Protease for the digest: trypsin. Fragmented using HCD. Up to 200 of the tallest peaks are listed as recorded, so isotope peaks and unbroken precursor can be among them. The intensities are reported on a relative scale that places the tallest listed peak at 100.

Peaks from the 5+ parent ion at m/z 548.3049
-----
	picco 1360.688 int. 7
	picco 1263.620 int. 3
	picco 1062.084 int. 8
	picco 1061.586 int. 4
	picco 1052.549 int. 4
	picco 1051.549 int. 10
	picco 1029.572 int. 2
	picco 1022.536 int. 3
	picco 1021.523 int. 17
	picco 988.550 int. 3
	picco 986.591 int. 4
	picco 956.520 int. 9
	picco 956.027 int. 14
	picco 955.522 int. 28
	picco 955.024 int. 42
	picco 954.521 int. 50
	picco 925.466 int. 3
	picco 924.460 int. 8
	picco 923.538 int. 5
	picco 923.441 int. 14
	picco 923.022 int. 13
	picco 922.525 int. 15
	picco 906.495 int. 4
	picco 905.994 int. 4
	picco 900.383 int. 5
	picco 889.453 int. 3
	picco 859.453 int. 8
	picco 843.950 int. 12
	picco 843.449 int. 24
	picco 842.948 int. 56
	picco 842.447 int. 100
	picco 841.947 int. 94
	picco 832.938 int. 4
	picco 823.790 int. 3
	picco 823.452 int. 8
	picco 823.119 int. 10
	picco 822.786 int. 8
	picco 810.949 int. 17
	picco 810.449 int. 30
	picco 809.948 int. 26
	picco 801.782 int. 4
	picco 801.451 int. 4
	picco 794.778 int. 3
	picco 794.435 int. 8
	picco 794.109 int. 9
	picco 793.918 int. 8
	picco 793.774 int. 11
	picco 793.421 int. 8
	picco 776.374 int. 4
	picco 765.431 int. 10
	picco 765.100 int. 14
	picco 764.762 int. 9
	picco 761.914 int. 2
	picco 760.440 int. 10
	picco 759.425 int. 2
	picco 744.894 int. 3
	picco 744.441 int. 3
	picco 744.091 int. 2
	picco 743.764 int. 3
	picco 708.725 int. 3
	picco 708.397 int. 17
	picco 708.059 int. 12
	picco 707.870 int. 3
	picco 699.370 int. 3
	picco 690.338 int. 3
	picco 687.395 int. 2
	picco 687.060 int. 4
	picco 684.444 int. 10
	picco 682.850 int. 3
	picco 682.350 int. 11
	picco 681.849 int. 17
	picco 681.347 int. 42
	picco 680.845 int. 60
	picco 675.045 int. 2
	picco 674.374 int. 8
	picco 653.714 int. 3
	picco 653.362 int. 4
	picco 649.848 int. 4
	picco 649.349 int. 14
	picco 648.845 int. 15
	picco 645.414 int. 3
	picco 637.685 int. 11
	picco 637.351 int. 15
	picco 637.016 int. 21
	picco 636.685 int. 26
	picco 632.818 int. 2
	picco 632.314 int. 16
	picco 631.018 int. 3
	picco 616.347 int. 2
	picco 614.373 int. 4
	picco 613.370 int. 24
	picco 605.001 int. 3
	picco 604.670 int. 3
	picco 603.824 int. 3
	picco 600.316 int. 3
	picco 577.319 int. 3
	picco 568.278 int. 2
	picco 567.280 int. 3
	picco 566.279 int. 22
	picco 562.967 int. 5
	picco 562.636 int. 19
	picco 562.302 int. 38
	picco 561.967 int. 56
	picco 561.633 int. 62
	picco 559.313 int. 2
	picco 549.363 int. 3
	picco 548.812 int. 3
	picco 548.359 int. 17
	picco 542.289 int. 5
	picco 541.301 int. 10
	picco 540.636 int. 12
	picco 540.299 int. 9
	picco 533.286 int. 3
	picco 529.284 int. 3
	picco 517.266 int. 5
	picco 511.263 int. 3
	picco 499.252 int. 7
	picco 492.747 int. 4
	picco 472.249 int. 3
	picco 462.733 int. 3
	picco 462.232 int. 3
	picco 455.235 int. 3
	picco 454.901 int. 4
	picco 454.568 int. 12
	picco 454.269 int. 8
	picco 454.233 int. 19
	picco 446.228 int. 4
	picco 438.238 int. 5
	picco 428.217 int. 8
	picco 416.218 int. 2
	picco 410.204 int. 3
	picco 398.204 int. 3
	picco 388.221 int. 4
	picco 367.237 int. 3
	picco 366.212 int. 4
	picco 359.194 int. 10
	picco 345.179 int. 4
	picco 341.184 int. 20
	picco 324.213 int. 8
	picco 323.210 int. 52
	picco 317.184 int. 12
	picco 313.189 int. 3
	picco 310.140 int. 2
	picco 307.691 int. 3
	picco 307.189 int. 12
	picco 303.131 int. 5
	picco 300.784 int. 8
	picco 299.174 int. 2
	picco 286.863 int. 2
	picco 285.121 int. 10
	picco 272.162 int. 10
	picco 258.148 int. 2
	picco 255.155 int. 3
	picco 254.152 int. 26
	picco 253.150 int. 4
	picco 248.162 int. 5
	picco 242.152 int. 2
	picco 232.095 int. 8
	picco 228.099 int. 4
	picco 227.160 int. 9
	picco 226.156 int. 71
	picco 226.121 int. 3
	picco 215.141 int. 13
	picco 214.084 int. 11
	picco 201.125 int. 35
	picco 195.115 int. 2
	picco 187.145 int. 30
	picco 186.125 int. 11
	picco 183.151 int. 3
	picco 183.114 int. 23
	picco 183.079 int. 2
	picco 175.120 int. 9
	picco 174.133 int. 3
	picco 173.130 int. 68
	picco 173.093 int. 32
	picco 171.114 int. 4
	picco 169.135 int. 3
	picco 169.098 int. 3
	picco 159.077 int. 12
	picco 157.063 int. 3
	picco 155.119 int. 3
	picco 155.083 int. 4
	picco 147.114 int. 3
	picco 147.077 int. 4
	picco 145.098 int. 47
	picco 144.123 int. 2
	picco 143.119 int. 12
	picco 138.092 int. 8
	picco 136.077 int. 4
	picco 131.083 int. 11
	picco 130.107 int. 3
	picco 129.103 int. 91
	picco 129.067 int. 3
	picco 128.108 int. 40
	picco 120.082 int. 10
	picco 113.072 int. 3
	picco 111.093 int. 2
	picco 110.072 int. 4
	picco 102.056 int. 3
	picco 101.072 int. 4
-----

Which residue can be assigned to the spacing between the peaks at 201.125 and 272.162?
For a gap of 71.037, the match is alanine (A), with residue mass 71.037.

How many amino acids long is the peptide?
Residues: 25.

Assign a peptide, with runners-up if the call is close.
* VTASSGITIPKPPKPPDKPLM[+15.9949]PYMR	secure

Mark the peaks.
y1 +R 175.120; y4 +PYM 566.279; y7 2+ +PLM[+15.9949] 462.232; y8 +K 1051.549; y10 +PD 1263.620; y10 2+ 632.314; y11 +P 1360.688; y11 2+ 680.845; y11 3+ 454.233; y12 2+ +K 744.894; y13 2+ +P 793.421; y13 3+ 529.284; y14 2+ +P 841.947; y14 3+ 561.633; y15 2+ +K 905.994; y16 2+ +P 954.521; y16 3+ 636.685; y17 3+ +I 674.374; y18 2+ +T 1061.586; y18 3+ 708.059; y20 3+ +GI 764.762; y21 3+ +S 793.774; y22 3+ +S 822.786; b2 +VT 201.125; b3 +A 272.162; b4 +S 359.194; b5 +S 446.228; y7-CH4SO 859.453; y10-CH4SO 2+ 600.316; y11-CH4SO 2+ 648.845; y14-CH4SO 2+ 809.948; y14-H2O 2+ 832.938; y16-CH4SO 2+ 922.525; b2-H2O 183.114; b3-H2O 254.152; b4-H2O 341.184; b5-H2O 428.217; b8-H2O 699.370; a2 173.130; AS-CO internal 131.083; GI-CO internal 143.119; TA-CO internal 145.098; TA-H2O internal 155.083; AS internal 159.077; GI internal 171.114; TA internal 173.093; IT-CO internal 187.145; PP internal 195.115; SSG-H2O internal 214.084; IT internal 215.141; PK internal 226.156; SSG internal 232.095; SGI internal 258.148; ASSG internal 303.131; PPD internal 310.140; PKP internal 323.210; SSGI internal 345.179; KPPD internal 438.238; DKPL internal 454.269; PLM[+15.9949]P internal 455.235; PKPPK internal 548.359; PKPPKP internal 645.414; imm(Y) 136.077; GI-CO internal iso1 144.123; a2 iso1 174.133; PK internal iso1 227.160; b3-H2O iso1 255.155; PKP internal iso1 324.213; y11 3+ iso1 454.568; y11 3+ iso2 454.901; y7 2+ iso1 462.733; PKPPK internal iso1 549.363; y14 3+ iso1 561.967; y14 3+ iso2 562.302; y14 3+ iso3 562.636; y4 iso1 567.280; y10 2+ iso1 632.818; y16 3+ iso1 637.016; y16 3+ iso2 637.351; y16 3+ iso3 637.685; y11-CH4SO 2+ iso1 649.349; y11-CH4SO 2+ iso2 649.848; y11 2+ iso1 681.347; y11 2+ iso2 681.849; y11 2+ iso3 682.350; y18 3+ iso1 708.397; y18 3+ iso2 708.725; y20 3+ iso1 765.100; y20 3+ iso2 765.431; y13 2+ iso1 793.918; y21 3+ iso1 794.109; y14-CH4SO 2+ iso1 810.449; y14-CH4SO 2+ iso2 810.949; y22 3+ iso1 823.119; y22 3+ iso2 823.452; y22 3+ iso3 823.790; y14 2+ iso1 842.447; y14 2+ iso2 842.948; y14 2+ iso3 843.449; y15 2+ iso1 906.495; y16-CH4SO 2+ iso1 923.022; y16 2+ iso1 955.024; y16 2+ iso2 955.522; y16 2+ iso3 956.027; y8 iso1 1052.549; y18 2+ iso1 1062.084

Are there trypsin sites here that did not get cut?
None.

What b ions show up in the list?
b2, b3, b4 and b5.

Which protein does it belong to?
SWI/SNF-related matrix-associated actin-dependent regulator of chromatin subfamily E member 1 (SMARCE1, Q969G3), residues 51 to 75.

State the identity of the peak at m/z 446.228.
The signal at m/z 446.228 is annotated b5: the first 5 residues (VTASS), charge 1+.